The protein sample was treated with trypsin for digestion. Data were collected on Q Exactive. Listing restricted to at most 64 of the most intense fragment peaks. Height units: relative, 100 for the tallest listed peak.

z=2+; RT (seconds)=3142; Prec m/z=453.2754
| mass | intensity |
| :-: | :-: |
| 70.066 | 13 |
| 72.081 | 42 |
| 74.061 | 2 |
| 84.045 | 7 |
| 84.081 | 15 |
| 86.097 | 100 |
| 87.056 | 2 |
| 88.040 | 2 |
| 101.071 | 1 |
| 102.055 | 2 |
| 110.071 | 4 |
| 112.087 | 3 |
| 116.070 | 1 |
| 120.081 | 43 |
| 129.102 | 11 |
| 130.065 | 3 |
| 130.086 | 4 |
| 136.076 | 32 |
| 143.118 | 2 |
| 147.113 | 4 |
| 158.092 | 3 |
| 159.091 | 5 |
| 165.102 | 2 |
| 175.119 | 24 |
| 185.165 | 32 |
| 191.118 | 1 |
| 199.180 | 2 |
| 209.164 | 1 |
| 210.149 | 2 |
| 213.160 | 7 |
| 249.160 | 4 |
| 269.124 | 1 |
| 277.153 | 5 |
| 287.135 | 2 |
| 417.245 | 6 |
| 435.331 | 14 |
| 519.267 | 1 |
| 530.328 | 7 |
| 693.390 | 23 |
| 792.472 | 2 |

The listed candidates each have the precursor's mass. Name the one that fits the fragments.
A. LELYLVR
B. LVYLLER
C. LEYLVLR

B fits best.

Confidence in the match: secure, 99%
Fragment ions:
72.08: imm(V)
84.05: imm(E-H2O)
86.10: imm(L/I)
102.06: imm(E)
112.09: imm(R-NH3)
136.08: imm(Y)
158.09: y1-NH3+
175.12: y1+
185.17: a2+
213.16: b2+
249.16: internal-YL-CO
277.15: internal-YL
287.14: y2-NH3+
417.25: y3+
530.33: y4+
693.39: y5+